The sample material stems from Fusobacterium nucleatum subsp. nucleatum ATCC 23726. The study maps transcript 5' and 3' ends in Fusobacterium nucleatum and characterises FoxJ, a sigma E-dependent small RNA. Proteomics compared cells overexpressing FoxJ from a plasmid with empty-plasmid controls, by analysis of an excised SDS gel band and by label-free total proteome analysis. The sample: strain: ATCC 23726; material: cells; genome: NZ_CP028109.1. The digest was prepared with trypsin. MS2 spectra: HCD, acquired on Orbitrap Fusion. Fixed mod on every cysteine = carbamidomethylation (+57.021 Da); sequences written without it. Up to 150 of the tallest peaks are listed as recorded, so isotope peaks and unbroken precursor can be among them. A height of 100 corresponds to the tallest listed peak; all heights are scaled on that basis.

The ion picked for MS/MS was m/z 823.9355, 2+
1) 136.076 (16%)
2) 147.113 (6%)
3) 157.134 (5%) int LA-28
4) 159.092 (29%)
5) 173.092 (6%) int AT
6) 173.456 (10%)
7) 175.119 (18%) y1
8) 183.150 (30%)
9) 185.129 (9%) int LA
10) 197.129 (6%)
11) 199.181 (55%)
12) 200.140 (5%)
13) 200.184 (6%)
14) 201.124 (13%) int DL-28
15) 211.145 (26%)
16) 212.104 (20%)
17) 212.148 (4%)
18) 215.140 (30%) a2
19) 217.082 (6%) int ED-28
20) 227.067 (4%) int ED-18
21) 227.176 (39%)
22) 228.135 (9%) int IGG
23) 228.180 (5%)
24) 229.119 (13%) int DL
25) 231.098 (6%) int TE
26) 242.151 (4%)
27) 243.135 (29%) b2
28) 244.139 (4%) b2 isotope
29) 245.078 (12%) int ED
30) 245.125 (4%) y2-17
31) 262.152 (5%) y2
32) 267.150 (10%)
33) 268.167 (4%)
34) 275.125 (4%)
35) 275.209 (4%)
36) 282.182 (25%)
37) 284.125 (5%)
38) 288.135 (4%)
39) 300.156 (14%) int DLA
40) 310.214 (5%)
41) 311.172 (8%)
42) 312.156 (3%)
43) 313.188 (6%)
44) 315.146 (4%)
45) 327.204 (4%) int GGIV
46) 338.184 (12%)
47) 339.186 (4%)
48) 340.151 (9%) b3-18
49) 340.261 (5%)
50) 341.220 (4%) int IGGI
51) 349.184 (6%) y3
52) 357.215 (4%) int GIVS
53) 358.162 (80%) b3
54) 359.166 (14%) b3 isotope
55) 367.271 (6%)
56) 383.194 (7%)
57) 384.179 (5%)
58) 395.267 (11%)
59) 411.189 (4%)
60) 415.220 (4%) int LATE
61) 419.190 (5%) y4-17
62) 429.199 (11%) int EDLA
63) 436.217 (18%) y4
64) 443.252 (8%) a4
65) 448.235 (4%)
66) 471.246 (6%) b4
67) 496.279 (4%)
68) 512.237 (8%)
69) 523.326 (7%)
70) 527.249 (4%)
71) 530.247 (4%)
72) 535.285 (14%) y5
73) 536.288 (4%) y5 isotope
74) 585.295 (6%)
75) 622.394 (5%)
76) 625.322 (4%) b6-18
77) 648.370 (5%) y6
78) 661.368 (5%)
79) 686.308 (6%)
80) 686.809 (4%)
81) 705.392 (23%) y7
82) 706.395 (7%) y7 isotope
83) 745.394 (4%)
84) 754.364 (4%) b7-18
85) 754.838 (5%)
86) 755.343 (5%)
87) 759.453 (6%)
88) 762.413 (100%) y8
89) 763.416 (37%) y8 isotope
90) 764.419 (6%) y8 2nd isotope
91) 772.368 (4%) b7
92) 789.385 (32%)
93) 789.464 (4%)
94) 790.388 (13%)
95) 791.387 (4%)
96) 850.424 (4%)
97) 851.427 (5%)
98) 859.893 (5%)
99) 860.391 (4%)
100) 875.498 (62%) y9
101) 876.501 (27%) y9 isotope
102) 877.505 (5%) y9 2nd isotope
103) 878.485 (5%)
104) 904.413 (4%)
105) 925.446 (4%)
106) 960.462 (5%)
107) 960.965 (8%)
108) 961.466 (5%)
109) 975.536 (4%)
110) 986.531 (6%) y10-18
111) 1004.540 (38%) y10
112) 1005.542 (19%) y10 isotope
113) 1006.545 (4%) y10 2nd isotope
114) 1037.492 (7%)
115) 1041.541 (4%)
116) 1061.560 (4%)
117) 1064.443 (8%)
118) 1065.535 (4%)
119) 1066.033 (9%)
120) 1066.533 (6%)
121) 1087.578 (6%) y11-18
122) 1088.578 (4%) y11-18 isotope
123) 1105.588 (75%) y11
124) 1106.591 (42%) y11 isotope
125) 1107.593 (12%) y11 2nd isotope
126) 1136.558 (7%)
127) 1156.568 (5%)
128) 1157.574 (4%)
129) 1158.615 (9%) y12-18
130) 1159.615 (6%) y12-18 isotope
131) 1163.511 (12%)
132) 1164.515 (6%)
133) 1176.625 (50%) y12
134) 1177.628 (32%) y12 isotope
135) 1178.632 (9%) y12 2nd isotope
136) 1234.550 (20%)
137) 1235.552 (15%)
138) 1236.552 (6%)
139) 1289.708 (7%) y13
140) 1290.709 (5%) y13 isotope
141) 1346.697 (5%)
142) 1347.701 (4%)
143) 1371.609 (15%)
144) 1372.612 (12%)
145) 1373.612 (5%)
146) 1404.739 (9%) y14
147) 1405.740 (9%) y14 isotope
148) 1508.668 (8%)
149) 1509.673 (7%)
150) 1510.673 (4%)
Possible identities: {"LEDLATEIGGIVSSSR": "99%"}
Mass error: +2.5 ppm; Bonds covered: 14 of 15; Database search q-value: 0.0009; Specificity: one end was not made by the enzyme; Residues the ladder does not order: L1-E2